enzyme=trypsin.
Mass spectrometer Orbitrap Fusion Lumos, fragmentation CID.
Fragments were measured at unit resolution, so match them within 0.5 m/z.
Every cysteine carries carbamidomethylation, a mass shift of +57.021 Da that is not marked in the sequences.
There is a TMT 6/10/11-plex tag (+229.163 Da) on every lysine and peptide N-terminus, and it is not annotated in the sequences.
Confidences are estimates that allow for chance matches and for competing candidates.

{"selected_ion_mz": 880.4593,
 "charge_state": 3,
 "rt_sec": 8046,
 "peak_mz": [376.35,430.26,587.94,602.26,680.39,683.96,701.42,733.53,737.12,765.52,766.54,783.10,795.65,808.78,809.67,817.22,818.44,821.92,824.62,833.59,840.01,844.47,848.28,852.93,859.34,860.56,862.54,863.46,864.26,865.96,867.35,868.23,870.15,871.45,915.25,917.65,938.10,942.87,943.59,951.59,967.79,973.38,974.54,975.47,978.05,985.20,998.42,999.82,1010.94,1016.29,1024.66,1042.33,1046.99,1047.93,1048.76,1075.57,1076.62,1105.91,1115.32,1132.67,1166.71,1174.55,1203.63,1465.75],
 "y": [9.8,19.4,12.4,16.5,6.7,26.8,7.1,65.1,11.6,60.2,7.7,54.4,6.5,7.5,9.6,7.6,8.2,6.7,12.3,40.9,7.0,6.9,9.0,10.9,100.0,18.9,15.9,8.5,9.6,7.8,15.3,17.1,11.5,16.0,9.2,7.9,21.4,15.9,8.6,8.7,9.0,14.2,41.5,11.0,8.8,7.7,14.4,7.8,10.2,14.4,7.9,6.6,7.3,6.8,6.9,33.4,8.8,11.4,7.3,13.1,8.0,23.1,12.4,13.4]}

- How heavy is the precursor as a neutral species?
  2638.356 Da, calculated as (m/z − 1.00728) × 3.

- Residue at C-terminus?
  Residue: lysine (K).

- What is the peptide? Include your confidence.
  AGFFLPPDEYVVTDPEQEK - 99%

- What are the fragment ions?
  376.35	y1
859.34	y5
430.26	y5^2
974.54	y6
1075.57	y7
1174.55	y8
587.94	y8^2
938.10	y14^2
765.52	b5
862.54	b6
1203.63	b9
602.26	b9^2
683.96	b10^2
1465.75	b11
733.53	b11^2
783.10	b12^2
833.59	b13^2
844.47	b6-H2O
824.62	b13-H2O^2
1132.67	b18^2 or y17-H2O^2
766.54	b5+i
863.46	b6+i
975.47	y6+i
1076.62	y7+i